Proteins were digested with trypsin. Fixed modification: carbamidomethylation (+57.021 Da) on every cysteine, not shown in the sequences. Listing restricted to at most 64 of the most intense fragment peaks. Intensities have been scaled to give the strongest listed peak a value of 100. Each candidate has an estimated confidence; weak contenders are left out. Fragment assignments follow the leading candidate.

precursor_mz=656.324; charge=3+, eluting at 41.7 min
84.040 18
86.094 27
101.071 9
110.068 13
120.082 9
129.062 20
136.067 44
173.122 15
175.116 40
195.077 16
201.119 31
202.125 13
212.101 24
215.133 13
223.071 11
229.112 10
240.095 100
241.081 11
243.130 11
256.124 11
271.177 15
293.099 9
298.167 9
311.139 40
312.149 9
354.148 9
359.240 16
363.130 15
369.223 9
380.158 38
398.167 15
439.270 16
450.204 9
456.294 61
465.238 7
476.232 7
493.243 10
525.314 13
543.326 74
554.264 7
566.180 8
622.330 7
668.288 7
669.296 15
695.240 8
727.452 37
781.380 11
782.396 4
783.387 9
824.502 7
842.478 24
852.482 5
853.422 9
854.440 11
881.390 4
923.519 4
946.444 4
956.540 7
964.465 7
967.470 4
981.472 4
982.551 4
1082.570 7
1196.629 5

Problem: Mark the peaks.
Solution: {"240.10": "b2+", "543.33": "y5+", "456.29": "y4+", "311.14": "b3+", "175.12": "y1+", "380.16": "b4-H2O+", "727.45": "y7+", "86.09": "Imm-L/I", "842.48": "y8+", "212.10": "a2+", "359.24": "y3+", "439.27": "y4-NH3+", "398.17": "b4+", "271.18": "y2-NH3+", "525.31": "y5-H2O+", "243.13": "int(LE)", "223.07": "b2-NH3+", "493.24": "b5-H2O+", "101.07": "Imm-Q", "956.54": "y9+"}

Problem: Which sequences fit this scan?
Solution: [Gln->pyro-Glu]-QQASLEEQNNDALSPAIR, probability 0.99

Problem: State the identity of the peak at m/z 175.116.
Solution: What appears at m/z 175.116 is y1+, namely the last residue (R), charge 1+.

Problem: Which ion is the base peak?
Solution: It is b2+ at m/z 240.095: the first 2 residues (QQ), charge 1+.

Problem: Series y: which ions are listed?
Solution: y1, y3, y4, y5, y7, y8 and y9.